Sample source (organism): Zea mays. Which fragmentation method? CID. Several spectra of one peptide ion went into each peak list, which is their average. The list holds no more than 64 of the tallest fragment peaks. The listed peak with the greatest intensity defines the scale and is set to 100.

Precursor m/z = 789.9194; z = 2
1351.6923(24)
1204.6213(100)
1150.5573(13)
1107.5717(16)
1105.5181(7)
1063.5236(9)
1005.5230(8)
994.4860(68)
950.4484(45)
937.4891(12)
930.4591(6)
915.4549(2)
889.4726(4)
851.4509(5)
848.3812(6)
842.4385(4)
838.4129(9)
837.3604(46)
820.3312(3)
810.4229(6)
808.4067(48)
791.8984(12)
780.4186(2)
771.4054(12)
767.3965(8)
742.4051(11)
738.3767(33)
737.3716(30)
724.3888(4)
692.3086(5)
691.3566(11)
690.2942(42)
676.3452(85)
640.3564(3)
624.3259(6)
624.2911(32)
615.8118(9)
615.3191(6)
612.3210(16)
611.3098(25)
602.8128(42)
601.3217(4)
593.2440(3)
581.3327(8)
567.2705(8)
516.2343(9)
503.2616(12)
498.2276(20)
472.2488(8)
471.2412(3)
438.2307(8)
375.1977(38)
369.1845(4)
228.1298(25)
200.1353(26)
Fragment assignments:
- 1204.6213: y10
- 676.3452: y11 2+
- 994.4860: y8
- 808.4067: y7
- 602.8128: y10 2+
- 375.1977: b3
- 624.2911: y5
- 737.3716: y6
- 200.1353: a2
- 228.1298: b2
- 1351.6923: y11
- 1107.5717: y9
- 771.4054: b6
- 472.2488: b4
- 438.2307: y3
- 581.3327: int. PIWAL
- 567.2705: y4
- 369.1845: y6 2+
- 842.4385: b7
Proposed sequence: NIFPIWALGEYQK, 99%
Mods: none
Calculated mass: 1577.8242 Da
Matched intensity: 58%
Bonds covered: 9 of 12
Stretches of unproven order: N1-I2, Y11-K13